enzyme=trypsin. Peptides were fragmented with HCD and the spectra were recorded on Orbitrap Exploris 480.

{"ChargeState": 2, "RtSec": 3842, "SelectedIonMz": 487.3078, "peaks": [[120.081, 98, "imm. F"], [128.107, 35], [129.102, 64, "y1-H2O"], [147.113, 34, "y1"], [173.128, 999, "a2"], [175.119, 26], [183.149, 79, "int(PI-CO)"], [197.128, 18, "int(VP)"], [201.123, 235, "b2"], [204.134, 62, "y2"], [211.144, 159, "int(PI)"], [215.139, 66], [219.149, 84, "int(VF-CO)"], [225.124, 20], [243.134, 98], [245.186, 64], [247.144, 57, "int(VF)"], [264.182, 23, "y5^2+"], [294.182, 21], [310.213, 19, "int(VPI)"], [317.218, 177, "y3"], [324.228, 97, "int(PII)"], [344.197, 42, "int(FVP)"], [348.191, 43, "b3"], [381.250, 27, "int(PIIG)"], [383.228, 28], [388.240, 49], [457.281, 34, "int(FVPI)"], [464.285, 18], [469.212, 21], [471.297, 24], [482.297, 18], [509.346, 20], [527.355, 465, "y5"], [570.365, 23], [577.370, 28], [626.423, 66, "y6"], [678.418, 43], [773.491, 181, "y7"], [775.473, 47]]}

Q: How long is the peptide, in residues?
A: Number of residues: 9.

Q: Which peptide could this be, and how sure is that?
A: TVFVPIIGK
Assignment confidence: high